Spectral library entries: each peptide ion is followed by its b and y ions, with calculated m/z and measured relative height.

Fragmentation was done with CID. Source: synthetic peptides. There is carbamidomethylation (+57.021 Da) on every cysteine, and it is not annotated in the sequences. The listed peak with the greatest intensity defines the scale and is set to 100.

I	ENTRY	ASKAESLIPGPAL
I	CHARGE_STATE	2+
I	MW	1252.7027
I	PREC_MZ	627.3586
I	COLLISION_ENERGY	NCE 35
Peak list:
(287.171 1)(b3) (358.208 3)(b4) (400.729 3)(b8++) (454.266 4)(y5) (487.251 17)(b5)
(526.293 4)(b11++) (548.324 7)(y11++) (561.811 48)(b12++) (567.350 100)(y6) (574.283 11)(b6)
(591.840 4)(y12++) (680.434 12)(y7) (687.367 82)(b7) (767.466 15)(y8) (800.451 5)(b8)
(896.509 3)(y9) (897.504 2)(b9) (967.546 6)(y10) (1122.615 2)(b12)
//

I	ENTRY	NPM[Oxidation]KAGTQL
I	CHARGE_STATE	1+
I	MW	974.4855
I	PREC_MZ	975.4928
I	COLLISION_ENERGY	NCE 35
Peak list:
(359.138 3)(b3) (487.233 31)(b4) (489.267 2)(y5) (558.270 25)(b5) (615.292 7)(b6)
(617.362 100)(y6) (716.340 25)(b7) (764.397 76)(y7) (844.398 69)(b8) (861.450 63)(y8)
//

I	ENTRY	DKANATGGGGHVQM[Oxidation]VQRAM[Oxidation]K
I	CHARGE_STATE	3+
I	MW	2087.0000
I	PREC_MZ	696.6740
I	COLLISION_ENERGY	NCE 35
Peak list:
(244.129 10)(b2) (315.166 10)(b3) (429.209 3)(b4) (483.723 10)(b11++) (500.246 10)(b5)
(512.257 3)(y8++) (521.286 6)(y4) (533.257 3)(b12++) (561.792 3)(y9++) (597.286 6)(b13++)
(601.294 6)(b6) (649.345 10)(y5) (658.315 58)(b7) (670.804 6)(b14++) (687.342 13)(y12++)
(715.853 10)(y13++) (744.364 39)(y14++) (748.413 3)(y6) (772.358 3)(b9) (794.888 68)(y15++)
(830.406 45)(y16++) (862.418 3)(b17++) (887.428 71)(y17++) (895.449 6)(y7) (897.937 3)(b18++)
(922.946 100)(y18++) (966.439 3)(b11) (971.455 10)(b19++) (1023.507 3)(y8)
//